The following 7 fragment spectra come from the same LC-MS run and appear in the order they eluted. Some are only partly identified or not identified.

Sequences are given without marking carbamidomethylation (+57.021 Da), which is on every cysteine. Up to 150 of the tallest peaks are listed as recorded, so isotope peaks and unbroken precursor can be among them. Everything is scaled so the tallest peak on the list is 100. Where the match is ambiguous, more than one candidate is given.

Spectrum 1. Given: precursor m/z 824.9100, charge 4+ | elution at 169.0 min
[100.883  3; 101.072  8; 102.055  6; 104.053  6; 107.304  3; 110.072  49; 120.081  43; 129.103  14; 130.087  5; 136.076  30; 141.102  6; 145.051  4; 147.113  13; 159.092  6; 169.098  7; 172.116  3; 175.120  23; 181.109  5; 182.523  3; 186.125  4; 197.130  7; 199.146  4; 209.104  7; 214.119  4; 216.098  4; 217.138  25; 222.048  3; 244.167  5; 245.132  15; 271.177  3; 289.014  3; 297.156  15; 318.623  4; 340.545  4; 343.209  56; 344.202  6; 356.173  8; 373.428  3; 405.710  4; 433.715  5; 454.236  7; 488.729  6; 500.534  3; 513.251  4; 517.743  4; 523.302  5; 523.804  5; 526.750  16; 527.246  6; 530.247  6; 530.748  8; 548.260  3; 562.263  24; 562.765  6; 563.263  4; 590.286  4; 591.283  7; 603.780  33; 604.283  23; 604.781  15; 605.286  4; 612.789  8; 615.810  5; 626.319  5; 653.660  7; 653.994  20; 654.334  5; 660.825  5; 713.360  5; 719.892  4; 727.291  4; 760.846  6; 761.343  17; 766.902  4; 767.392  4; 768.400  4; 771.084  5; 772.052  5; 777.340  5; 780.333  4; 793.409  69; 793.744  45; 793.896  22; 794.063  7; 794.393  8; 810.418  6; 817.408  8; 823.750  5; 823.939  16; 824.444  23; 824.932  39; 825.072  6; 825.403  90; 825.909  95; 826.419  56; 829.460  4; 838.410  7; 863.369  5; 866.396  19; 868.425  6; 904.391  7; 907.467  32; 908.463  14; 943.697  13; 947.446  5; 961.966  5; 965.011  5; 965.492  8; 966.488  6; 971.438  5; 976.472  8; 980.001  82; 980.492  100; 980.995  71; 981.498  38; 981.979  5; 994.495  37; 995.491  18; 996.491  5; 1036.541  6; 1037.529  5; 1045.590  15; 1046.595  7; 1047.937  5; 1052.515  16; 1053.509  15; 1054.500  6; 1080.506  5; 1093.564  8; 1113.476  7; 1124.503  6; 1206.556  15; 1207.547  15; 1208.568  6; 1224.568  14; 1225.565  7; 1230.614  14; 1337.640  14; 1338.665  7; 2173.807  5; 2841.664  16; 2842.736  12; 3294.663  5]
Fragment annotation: 175.120 [y1], 343.209 [y3], 713.360 [y7], 810.418 [y8], 405.710 [y8^2], 907.467 [y9], 454.236 [y9^2], 994.495 [y10], 1093.564 [y11], 1230.614 [y12], 615.810 [y12^2], 980.001 [y19^2], 653.660 [y19^3], 1036.541 [y20^2], 245.132 [b2], 344.202 [b3], 526.750 [b10^2], 562.263 [b11^2], 1224.568 [b12], 612.789 [b12^2], 1337.640 [b13], 817.408 [b16^2], 976.472 [y10-18], 517.743 [b10-18^2], 1206.556 [b12-18], 1207.547 [b12-17], 603.780 [b12-18^2], 660.825 [b13-17^2], 217.138 [a2], 141.102 [PA-28 internal], 169.098 [PA internal], 197.130 [PV internal], 297.156 [PAQ internal], 101.072 [Q immonium], 102.055 [E immonium], 104.053 [M immonium], 110.072 [H immonium], 120.081 [F immonium], 562.765 [b11^2 isotope], 563.263 [b11^2 2nd isotope], 604.283 [b12-18^2 isotope], 604.781 [b12-18^2 2nd isotope], 605.286 [b12-18^2 3rd isotope], 653.994 [y19^3 isotope], 654.334 [y19^3 2nd isotope], 908.463 [y9 isotope], 995.491 [y10 isotope], 996.491 [y10 2nd isotope], 1225.565 [b12 isotope]
Peptide candidates:
* FPVPHNGSSEATLPAQMSTLHVSPPPSADPAR isolated at M+1 | 90%
Formula: C144H223N41O46S | Organism: Homo sapiens | Stretches of unproven order: F1-P2, P4-E10, P14-Q16, M17-L20, P26-D29, P30-A31

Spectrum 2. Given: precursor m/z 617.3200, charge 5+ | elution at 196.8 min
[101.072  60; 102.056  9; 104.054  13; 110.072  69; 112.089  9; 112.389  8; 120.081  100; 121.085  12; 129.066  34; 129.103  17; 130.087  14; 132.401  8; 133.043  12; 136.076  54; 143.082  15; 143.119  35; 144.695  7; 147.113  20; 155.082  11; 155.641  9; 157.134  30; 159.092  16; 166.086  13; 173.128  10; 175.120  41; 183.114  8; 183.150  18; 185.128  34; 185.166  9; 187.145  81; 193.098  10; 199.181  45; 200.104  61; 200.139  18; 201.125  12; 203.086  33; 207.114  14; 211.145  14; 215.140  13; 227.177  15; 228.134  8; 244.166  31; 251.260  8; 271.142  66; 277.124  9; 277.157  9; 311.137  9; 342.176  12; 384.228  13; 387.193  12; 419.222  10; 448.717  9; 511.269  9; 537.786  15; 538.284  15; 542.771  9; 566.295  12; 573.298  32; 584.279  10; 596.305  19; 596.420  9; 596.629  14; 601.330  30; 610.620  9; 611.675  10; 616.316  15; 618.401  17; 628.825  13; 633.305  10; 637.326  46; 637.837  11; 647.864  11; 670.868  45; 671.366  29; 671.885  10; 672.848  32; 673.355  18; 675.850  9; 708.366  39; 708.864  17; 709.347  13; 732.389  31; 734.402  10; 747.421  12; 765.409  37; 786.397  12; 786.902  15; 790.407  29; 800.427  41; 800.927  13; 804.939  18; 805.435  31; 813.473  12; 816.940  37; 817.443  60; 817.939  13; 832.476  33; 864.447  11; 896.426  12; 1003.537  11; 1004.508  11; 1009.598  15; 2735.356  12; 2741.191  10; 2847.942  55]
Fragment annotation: 175.120 [y1], 511.269 [y4], 790.407 [y7], 1003.537 [y10], 537.786 [y11^2], 573.298 [y12^2], 637.326 [y13^2], 672.848 [y14^2], 708.366 [y15^2], 800.427 [y17^2], 864.447 [y18^2], 129.066 [b2], 200.104 [b3], 271.142 [b4], 584.279 [b7], 387.193 [y7-17^2], 628.825 [y13-17^2], 896.426 [b10-18], 101.072 [a2], 342.176 [AAAQ internal], 110.072 [H immonium], 538.284 [y11^2 isotope], 673.355 [y14^2 isotope], 708.864 [y15^2 isotope], 800.927 [y17^2 isotope]
Peptide candidates:
* GAAAQGQTQTVAAQAQALAAQAAAAAHAAQAHR isolated at M+1 | 85%
Formula: C127H209N47O43 | Organism: Homo sapiens | Stretches of unproven order: G1-A2, Q5-Q7, T8-A15, A17-L18, H27-A29, Q30-H32

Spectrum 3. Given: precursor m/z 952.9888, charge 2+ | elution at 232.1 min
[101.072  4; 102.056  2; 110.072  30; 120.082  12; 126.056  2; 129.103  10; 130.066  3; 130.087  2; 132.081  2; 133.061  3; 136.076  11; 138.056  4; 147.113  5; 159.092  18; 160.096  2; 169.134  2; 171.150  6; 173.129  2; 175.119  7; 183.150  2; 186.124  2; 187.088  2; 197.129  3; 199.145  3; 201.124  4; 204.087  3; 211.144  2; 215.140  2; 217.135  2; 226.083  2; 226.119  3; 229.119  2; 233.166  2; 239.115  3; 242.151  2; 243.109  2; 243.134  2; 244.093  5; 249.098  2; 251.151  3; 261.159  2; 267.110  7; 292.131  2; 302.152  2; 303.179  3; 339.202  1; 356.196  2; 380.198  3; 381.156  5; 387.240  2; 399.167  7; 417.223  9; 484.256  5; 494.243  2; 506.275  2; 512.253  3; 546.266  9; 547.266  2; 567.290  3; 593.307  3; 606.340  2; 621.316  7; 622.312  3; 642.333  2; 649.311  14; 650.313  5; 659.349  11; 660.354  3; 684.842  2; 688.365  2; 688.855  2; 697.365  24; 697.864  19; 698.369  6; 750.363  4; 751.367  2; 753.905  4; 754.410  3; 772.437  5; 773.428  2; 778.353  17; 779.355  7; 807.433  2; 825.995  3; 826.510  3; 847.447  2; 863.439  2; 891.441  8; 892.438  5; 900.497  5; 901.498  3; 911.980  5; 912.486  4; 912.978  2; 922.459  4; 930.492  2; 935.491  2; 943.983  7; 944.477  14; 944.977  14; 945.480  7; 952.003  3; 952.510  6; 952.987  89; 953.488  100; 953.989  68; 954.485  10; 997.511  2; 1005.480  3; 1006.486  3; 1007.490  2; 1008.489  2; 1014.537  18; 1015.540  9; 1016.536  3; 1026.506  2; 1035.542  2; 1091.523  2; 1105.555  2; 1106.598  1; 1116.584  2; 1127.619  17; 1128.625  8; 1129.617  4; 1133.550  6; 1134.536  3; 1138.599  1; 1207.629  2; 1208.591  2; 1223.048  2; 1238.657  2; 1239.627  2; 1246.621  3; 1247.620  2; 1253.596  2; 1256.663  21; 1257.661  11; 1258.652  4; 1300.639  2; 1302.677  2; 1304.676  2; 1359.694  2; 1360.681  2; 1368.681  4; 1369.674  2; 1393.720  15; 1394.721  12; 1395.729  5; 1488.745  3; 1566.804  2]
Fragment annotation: 175.119 [y1], 303.179 [y2], 417.223 [y3], 546.266 [y4], 659.349 [y5], 772.437 [y6], 900.497 [y7], 1014.537 [y8], 1127.619 [y9], 1256.663 [y10], 1393.720 [y11], 697.365 [y11^2], 753.905 [y12^2], 399.167 [b3], 512.253 [b4], 649.311 [b5], 778.353 [b6], 891.441 [b7], 1005.480 [b8], 1133.550 [b9], 1246.621 [b10], 1488.745 [b12], 997.511 [y8-17], 1238.657 [y10-18], 1239.627 [y10-17], 688.365 [y11-18^2], 688.855 [y11-17^2], 381.156 [b3-18], 494.243 [b4-18], 484.256 [a4], 621.316 [a5], 750.363 [a6], 863.439 [a7], 943.983 [parent-18^2], 944.477 [parent-17^2], 952.987 [parent^2], 215.140 [EI-28 internal], 226.083 [EN-18 internal], 239.115 [HE-28 internal], 242.151 [QI internal], 243.109 [NQ internal], 243.134 [EI internal], 244.093 [EN internal], 249.098 [HE-18 internal], 251.151 [IH internal], 267.110 [HE internal], 356.196 [INQ internal], 101.072 [Q immonium], 102.056 [E immonium], 110.072 [H immonium], 159.092 [W immonium], 160.096 [W immonium isotope], 547.266 [y4 isotope], 650.313 [b5 isotope], 660.354 [y5 isotope], 697.864 [y11^2 isotope], 698.369 [y11^2 2nd isotope], 751.367 [a6 isotope], 754.410 [y12^2 isotope], 779.355 [b6 isotope], 892.438 [b7 isotope], 901.498 [y7 isotope], 944.977 [parent-17^2 isotope], 945.480 [parent-17^2 2nd isotope], 953.488 [parent^2 isotope], 953.989 [parent^2 2nd isotope], 954.485 [parent^2 3rd isotope], 1006.486 [b8 isotope], 1007.490 [b8 2nd isotope], 1008.489 [b8 3rd isotope], 1015.540 [y8 isotope], 1016.536 [y8 2nd isotope], 1128.625 [y9 isotope], 1247.620 [b10 isotope], 1257.661 [y10 isotope], 1394.721 [y11 isotope], 1395.729 [y11 2nd isotope]
Peptide candidates:
* [Gln->pyro-Glu]-QTWIHEINQILENQR | 99%
Formula: C84H129N25O26 | Organism: Homo sapiens | Stretches of unproven order: Q1-W3

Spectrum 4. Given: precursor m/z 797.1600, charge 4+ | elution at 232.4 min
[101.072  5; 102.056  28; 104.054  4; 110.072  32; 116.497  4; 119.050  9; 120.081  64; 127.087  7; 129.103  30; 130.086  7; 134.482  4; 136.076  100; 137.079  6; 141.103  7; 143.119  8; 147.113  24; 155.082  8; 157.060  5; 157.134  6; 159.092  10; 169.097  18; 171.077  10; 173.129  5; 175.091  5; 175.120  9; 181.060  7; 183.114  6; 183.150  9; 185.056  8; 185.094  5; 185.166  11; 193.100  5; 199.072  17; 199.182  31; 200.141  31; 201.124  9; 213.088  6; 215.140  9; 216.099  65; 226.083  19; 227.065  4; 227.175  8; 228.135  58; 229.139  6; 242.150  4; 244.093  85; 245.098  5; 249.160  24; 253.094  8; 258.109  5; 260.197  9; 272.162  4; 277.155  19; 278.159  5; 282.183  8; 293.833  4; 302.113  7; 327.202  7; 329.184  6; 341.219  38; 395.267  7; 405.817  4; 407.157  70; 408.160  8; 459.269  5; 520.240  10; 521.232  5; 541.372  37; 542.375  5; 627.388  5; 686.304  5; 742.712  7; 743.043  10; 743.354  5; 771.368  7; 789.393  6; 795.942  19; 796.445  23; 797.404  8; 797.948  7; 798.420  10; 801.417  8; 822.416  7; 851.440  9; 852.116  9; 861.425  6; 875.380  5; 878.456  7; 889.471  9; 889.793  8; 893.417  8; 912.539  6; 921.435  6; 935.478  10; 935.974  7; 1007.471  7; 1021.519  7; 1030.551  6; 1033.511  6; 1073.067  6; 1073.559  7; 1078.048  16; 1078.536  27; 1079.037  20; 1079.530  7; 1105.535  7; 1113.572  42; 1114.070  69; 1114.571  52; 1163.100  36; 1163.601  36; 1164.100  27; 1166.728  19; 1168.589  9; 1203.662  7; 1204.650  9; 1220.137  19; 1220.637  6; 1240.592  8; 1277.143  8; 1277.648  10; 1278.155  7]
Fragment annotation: 147.113 [y1], 260.197 [y2], 541.372 [y5], 912.539 [y8], 1203.662 [y10], 1078.048 [y18^2], 1113.572 [y19^2], 742.712 [y19^3], 1163.100 [y20^2], 889.471 [y23^3], 244.093 [b2], 407.157 [b3], 520.240 [b4], 129.103 [y1-18], 130.086 [y1-17], 226.083 [b2-18], 227.065 [b2-17], 216.099 [a2], 272.162 [VAT internal], 282.183 [LPA internal], 395.267 [LPAL internal], 101.072 [Q immonium], 102.056 [E immonium], 110.072 [H immonium], 136.076 [Y immonium], 137.079 [Y immonium isotope], 245.098 [b2 isotope], 408.160 [b3 isotope], 542.375 [y5 isotope], 743.043 [y19^3 isotope], 1114.070 [y19^2 isotope], 1114.571 [y19^2 2nd isotope], 1163.601 [y20^2 isotope], 1164.100 [y20^2 2nd isotope]
Peptide candidates:
* NEYLLN[Deamidated]LVATNAHLDHYYQEELPALLK | 45%
* NEYLLNLVATNAHLDHYYQ[Deamidated]EELPALLK | 30%
* NEYLLNLVATN[Deamidated]AHLDHYYQEELPALLK | 10%
Localization is not certain.
Organism: Homo sapiens

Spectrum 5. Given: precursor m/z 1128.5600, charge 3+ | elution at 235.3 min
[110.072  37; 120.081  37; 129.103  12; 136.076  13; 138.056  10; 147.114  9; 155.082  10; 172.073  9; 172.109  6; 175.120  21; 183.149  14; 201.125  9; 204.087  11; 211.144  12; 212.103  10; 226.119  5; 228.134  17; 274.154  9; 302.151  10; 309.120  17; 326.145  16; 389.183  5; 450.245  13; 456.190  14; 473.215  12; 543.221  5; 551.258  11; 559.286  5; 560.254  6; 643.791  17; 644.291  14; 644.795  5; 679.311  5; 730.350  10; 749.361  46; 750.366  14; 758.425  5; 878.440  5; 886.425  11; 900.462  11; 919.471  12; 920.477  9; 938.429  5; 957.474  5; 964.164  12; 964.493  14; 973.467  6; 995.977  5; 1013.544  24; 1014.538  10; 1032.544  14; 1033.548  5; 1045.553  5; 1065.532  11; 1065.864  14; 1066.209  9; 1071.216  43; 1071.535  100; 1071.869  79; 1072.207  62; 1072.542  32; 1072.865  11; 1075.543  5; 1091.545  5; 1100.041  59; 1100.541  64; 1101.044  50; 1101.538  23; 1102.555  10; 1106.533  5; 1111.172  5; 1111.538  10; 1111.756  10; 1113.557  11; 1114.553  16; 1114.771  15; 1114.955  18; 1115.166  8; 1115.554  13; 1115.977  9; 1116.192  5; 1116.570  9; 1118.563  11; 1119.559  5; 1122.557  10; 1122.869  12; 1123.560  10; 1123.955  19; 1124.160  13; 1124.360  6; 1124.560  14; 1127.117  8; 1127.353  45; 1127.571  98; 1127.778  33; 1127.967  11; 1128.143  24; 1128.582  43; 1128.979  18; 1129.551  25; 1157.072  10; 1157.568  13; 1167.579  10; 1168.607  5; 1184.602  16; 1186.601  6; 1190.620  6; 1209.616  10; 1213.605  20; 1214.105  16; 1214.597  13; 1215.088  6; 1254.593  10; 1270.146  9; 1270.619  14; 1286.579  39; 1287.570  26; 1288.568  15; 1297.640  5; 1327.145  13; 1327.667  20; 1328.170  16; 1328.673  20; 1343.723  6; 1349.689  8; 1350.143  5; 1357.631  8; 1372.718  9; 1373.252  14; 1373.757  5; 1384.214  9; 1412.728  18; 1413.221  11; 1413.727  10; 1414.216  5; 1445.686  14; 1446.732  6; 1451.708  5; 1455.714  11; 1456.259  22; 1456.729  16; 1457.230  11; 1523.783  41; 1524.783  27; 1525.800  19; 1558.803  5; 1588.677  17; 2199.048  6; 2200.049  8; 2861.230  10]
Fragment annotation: 175.120 [y1], 450.245 [y3], 749.361 [y6], 886.425 [y7], 973.467 [y8], 1286.579 [y11], 643.791 [y11^2], 1357.631 [y12], 679.311 [y12^2], 1588.677 [y15], 938.429 [y18^2], 2199.048 [y21], 1100.041 [y21^2], 1213.605 [y23^2], 1270.146 [y24^2], 1327.145 [y25^2], 1455.714 [y28^2], 172.073 [b2], 326.145 [b4], 473.215 [b5], 560.254 [b6], 730.350 [b8], 957.474 [b10], 1071.535 [b11], 1184.602 [b12], 1091.545 [y21-17^2], 1446.732 [y28-18^2], 309.120 [b4-17], 456.190 [b5-17], 543.221 [b6-17], 1167.579 [b12-17], 1122.557 [parent-17^3], 155.082 [PG internal], 183.149 [IP-28 internal], 201.125 [LS internal], 211.144 [IP internal], 212.103 [NP internal], 228.134 [LN internal], 302.151 [PGF internal], 389.183 [PGFS internal], 559.286 [PGFSGL internal], 110.072 [H immonium], 120.081 [F immonium], 644.291 [y11^2 isotope], 644.795 [y11^2 2nd isotope], 750.366 [y6 isotope], 1072.542 [b11 isotope], 1100.541 [y21^2 isotope], 1101.044 [y21^2 2nd isotope], 1101.538 [y21^2 3rd isotope], 1214.105 [y23^2 isotope], 1214.597 [y23^2 2nd isotope], 2200.049 [y21 isotope]
Peptide candidates:
* GNPGFSGLNLNIPILSSLGSSAPSESHPSDFQR isolated at M+1 | 80%
* GNPGFSGLN[Deamidated]LNIPILSSLGSSAPSESHPSDFQR | 10%
Organism: Homo sapiens

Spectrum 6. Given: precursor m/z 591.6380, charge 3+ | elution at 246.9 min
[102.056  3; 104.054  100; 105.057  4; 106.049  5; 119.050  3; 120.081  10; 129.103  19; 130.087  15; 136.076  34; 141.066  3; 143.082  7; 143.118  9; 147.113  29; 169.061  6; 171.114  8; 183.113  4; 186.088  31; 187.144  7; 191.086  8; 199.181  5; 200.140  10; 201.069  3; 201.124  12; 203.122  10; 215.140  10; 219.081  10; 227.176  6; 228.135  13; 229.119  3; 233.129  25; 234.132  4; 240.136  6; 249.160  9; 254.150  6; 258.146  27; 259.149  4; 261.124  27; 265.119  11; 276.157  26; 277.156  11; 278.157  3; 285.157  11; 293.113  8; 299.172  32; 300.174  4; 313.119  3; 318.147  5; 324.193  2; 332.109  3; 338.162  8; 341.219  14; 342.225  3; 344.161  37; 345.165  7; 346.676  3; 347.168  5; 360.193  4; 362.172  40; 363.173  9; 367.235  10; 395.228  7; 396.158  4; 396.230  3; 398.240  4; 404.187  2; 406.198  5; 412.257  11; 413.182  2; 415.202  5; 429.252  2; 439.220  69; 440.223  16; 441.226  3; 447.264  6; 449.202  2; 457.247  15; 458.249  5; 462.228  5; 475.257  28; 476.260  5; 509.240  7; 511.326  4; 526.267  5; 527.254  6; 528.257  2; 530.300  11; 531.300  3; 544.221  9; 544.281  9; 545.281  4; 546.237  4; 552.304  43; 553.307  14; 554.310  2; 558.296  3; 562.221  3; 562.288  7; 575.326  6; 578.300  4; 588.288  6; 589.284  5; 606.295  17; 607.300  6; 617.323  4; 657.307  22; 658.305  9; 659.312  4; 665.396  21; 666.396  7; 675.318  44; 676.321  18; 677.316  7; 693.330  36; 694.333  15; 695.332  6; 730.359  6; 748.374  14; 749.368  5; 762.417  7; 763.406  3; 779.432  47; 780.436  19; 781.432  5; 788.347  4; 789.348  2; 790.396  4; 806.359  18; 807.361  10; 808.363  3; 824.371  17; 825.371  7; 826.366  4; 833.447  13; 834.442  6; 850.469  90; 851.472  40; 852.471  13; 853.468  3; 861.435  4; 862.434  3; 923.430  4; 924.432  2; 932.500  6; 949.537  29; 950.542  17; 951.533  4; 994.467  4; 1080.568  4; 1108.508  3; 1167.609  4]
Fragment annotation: 147.113 [y1], 276.157 [y2], 439.220 [y3], 552.304 [y4], 779.432 [y6], 850.469 [y7], 949.537 [y8], 1080.568 [y9], 1167.609 [y10], 261.124 [b2], 362.172 [b3], 475.257 [b4], 606.295 [b5], 693.330 [b6], 824.371 [b7], 923.430 [b8], 994.467 [b9], 129.103 [y1-18], 130.087 [y1-17], 258.146 [y2-18], 324.193 [y5-18^2], 833.447 [y7-17], 344.161 [b3-18], 457.247 [b4-18], 588.288 [b5-18], 675.318 [b6-18], 806.359 [b7-18], 233.129 [a2], 447.264 [a4], 578.300 [a5], 143.118 [VA-28 internal], 171.114 [VA internal], 186.088 [AN internal], 187.144 [TL-28 internal], 191.086 [MS-28 internal], 199.181 [LL-28 internal], 200.140 [NL-28 internal], 201.069 [MS-18 internal], 215.140 [TL internal], 219.081 [MS internal], 227.176 [LL internal], 228.135 [NL internal], 249.160 [LY-28 internal], 265.119 [YT internal], 277.156 [LY internal], 285.157 [VAN internal], 293.113 [YE internal], 299.172 [ANL internal], 318.147 [SMV internal], 341.219 [NLL internal], 398.240 [VANL internal], 406.198 [LYE internal], 412.257 [ANLL internal], 509.240 [YTLM internal], 102.056 [E immonium], 104.054 [M immonium], 136.076 [Y immonium], 105.057 [M immonium isotope], 234.132 [a2 isotope], 259.149 [y2-18 isotope], 278.157 [LY internal isotope], 300.174 [ANL internal isotope], 342.225 [NLL internal isotope], 345.165 [b3-18 isotope], 363.173 [b3 isotope], 440.223 [y3 isotope], 441.226 [y3 2nd isotope], 458.249 [b4-18 isotope], 476.260 [b4 isotope], 553.307 [y4 isotope], 554.310 [y4 2nd isotope], 607.300 [b5 isotope], 676.321 [b6-18 isotope], 694.333 [b6 isotope], 695.332 [b6 2nd isotope], 780.436 [y6 isotope], 781.432 [y6 2nd isotope], 807.361 [b7-18 isotope], 808.363 [b7-18 2nd isotope], 825.371 [b7 isotope], 851.472 [y7 isotope], 852.471 [y7 2nd isotope], 853.468 [y7 3rd isotope], 924.432 [b8 isotope], 950.542 [y8 isotope]
Peptide candidates:
* PYTLMSMVANLLYEK | 99%
Formula: C81H129N17O23S2 | Organism: Homo sapiens | Stretches of unproven order: P1-Y2, N10-L11

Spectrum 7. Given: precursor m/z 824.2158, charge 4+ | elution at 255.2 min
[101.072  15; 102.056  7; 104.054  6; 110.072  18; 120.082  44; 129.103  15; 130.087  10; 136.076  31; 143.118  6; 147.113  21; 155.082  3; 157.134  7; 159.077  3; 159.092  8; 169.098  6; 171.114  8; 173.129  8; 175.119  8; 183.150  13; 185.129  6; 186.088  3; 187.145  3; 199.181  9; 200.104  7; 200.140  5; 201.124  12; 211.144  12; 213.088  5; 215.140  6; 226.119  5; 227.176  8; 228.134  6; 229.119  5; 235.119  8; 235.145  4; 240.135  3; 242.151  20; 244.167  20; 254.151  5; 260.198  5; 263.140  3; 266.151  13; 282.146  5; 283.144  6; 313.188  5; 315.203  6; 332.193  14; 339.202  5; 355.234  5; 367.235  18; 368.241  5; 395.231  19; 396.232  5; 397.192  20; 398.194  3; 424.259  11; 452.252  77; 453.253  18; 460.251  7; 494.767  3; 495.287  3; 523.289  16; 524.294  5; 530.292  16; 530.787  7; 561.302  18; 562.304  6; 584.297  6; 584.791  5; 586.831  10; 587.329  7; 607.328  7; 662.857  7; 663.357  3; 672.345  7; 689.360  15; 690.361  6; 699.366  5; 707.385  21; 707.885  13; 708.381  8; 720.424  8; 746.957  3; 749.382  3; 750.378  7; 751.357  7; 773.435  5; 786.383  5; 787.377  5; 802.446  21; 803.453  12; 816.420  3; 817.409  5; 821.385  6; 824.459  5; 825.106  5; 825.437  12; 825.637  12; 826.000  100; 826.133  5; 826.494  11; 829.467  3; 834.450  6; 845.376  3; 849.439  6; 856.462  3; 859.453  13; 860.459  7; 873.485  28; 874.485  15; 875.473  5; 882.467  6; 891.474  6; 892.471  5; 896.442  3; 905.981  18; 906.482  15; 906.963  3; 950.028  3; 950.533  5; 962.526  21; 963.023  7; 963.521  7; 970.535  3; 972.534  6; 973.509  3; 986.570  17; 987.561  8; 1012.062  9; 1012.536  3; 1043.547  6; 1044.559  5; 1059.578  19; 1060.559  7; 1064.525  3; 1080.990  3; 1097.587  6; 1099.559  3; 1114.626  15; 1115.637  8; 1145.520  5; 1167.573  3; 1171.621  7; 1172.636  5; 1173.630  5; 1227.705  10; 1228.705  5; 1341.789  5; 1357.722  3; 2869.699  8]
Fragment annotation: 147.113 [y1], 332.193 [y3], 460.251 [y4], 561.302 [y5], 689.360 [y6], 802.446 [y7], 873.485 [y8], 986.570 [y9], 1114.626 [y10], 1227.705 [y11], 282.146 [b3], 395.231 [b4], 452.252 [b5], 523.289 [b6], 129.103 [y1-18], 130.087 [y1-17], 856.462 [y8-17], 254.151 [a3], 367.235 [a4], 424.259 [a5], 226.119 [GAP internal], 242.151 [LGA internal], 266.151 [APP internal], 313.188 [QLA internal], 339.202 [LGAP internal], 355.234 [LLQ internal], 397.192 [PPAM internal], 607.328 [PPAMPL internal], 101.072 [Q immonium], 104.054 [M immonium], 368.241 [a4 isotope], 396.232 [b4 isotope], 398.194 [PPAM internal isotope], 453.253 [b5 isotope], 524.294 [b6 isotope], 562.304 [y5 isotope], 690.361 [y6 isotope], 803.453 [y7 isotope], 874.485 [y8 isotope], 1115.637 [y10 isotope], 1228.705 [y11 isotope]
Peptide candidates:
* [Gln->pyro-Glu]-QGLLGAPPAMPLLNGPALSTALLQLALQTQGQK | 90%
Formula: C148H249N39O43S | Organism: Homo sapiens | Stretches of unproven order: Q1-L3, P7-L22, G31-Q32

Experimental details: The biological material was derived from Homo sapiens. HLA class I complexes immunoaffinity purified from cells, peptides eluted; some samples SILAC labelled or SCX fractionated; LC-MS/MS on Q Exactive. The sample: material: cells; extract: HLA class I bound peptides (immunoprecipitation); fraction: SCX fraction 3. Ions fragmented via HCD.